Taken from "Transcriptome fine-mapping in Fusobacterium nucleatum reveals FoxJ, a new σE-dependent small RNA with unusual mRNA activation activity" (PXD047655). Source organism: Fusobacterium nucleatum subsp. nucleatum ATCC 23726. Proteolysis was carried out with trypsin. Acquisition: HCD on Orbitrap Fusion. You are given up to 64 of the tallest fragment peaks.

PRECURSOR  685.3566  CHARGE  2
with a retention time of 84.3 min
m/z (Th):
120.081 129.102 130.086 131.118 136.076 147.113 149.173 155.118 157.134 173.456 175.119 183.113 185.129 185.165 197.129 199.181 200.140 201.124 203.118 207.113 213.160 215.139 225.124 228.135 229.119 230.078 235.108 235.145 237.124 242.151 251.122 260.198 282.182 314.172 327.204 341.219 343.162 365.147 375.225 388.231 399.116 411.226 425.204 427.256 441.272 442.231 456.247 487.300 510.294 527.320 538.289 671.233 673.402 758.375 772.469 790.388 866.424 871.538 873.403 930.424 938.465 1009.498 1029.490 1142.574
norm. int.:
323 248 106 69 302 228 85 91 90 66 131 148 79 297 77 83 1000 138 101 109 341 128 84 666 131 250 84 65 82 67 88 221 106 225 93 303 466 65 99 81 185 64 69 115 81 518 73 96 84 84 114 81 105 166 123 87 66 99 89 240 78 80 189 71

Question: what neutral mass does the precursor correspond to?
A neutral mass of 1368.699 Da follows from (m/z − 1.00728) × 2.

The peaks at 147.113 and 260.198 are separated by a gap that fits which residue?
Observed 113.085, residue mass 113.084, matched to leucine or isoleucine (L/I).

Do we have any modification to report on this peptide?
Yes. Mods: deamidation on N6.

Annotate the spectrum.
147.113 y(1); 260.198 y(2); 375.225 y(3); 538.289 y(4); 758.375 y(6); 873.403 y(7); 930.424 y(8); 1029.490 y(9); 1142.574 y(10); 228.135 b(2); 341.219 b(3); 129.102 y(1)-H2O; 130.086 y(1)-NH3; 200.140 a(2); 230.078 int(GN(deam)G); 136.076 immonium Y

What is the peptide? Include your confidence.
#1 NLIVGN(deam)GYYDIK | confident, 99%

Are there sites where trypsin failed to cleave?
None were missed.